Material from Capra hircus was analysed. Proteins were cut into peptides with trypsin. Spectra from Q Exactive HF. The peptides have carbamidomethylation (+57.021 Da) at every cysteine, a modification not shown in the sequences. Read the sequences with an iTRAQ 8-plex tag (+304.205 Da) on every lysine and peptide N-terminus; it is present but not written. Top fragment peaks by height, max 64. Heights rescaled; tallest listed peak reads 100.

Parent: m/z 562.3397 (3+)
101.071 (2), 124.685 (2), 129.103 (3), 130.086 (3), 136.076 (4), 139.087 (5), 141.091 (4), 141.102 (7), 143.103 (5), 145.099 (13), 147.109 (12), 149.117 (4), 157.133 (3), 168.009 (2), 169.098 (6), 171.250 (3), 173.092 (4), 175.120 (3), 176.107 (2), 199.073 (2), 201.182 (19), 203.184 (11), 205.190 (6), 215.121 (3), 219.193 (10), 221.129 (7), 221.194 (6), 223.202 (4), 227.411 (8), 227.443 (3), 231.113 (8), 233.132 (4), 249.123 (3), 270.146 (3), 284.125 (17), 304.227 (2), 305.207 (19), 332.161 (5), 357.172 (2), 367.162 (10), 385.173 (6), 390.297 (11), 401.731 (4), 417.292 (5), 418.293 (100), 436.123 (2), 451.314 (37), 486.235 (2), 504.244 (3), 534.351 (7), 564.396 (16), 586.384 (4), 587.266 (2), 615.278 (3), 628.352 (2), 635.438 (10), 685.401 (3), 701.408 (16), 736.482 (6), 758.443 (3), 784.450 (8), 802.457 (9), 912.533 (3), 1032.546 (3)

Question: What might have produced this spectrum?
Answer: IPADTFTALK (confidence 0.99)

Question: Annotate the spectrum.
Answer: 141.102 is int. PA-CO, 169.098 is int. PA, 173.092 is int. TA, 231.113 is int. TF-H2O, 249.123 is int. TF, 284.125 is int. PAD, 390.297 is a1, 418.293 is b1, 451.314 is y1, 564.396 is y2, 586.384 is b3, 635.438 is y3, 701.408 is b4, 736.482 is y4, 784.450 is b5-H2O, 802.457 is b5, 1032.546 is b7-H2O